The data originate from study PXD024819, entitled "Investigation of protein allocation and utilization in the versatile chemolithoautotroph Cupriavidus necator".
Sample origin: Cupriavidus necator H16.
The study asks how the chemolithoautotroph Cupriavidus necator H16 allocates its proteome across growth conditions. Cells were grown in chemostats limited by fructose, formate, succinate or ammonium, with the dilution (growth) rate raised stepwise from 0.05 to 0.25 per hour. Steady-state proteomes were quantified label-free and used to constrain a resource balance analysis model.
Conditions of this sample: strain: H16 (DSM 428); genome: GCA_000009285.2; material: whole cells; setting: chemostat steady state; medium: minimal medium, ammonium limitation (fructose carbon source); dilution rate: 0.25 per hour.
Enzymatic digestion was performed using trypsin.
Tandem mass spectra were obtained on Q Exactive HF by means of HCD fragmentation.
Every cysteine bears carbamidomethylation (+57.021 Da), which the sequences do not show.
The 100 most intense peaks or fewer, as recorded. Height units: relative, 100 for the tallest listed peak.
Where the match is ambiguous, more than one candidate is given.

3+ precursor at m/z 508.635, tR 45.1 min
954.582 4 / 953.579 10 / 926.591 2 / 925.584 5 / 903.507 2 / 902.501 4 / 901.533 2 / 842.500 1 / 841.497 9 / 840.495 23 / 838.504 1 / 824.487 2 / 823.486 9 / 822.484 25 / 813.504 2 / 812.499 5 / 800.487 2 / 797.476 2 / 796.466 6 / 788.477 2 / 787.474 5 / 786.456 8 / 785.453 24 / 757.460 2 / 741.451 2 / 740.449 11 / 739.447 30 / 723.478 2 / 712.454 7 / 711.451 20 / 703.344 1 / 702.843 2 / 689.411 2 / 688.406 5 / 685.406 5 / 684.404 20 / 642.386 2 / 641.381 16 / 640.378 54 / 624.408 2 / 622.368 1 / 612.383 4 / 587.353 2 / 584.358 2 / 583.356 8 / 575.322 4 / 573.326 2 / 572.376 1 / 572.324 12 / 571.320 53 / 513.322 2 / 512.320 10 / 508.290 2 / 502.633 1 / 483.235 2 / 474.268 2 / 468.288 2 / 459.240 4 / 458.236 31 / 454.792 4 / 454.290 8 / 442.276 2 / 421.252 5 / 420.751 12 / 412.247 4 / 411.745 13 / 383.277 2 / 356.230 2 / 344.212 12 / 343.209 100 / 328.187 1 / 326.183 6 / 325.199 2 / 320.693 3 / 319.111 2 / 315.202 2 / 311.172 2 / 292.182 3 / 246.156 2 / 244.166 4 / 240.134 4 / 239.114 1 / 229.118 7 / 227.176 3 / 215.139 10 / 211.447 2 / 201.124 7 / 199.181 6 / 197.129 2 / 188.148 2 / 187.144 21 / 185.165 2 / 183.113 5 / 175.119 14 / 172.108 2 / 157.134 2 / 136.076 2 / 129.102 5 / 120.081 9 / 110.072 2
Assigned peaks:
  343.209 y3
  640.378 b6
  571.320 y5
  458.236 y4
  739.447 b7
  822.484 b8-H2O
  785.453 y7
  840.495 b8
  187.144 TL-CO internal
  711.451 a7
  684.404 y6
  641.381 b6 13C
  175.119 y1
  411.745 b8-H2O^2+
  572.324 y5 13C
  420.751 b8^2+
  344.212 y3 13C
  740.449 b7 13C
  953.579 b9
  512.320 b4
  215.139 TL internal
  823.486 b8-H2O 13C
  841.497 b8 13C
  786.456 y7 13C
  583.356 b5
  201.124 VT internal
  229.118 LD internal
  712.454 a7 13C
  199.181 LL-CO internal
  326.183 y3-NH3
  685.406 y6 13C
  812.499 a8
  421.252 b8^2+ 13C
  183.113 VT-H2O internal
  925.584 a9
  459.240 y4 13C
  954.582 b9 13C
  412.247 b8-H2O^2+ 13C
  612.383 a6
  227.176 LL internal
  292.182 b5^2+
  320.693 b6^2+
  468.288 b9-H2O^2+
  513.322 b4 13C
  383.277 b3
  172.108 y3^2+
  642.386 b6 13C2
  325.199 y3-H2O
  188.148 TL-CO internal 13C
  584.358 b5 13C
  926.591 a9 13C
  246.156 y2
  197.129 TL-H2O internal
  573.326 y5 13C2
  824.487 b8-H2O 13C2
  813.504 a8 13C
  741.451 b7 13C2
  502.633 p-H2O^3+
  622.368 b6-H2O
  842.500 b8 13C2
Candidate: RLLEAGVTLLDPAR, probability 0.99
Elemental formula: C67H118N20O20; Calculated monoisotopic mass: 1522.8831 Da; Matched intensity: 86%; Bond coverage: 11 of 13; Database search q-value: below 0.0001; Order not shown by the fragments: R1-L3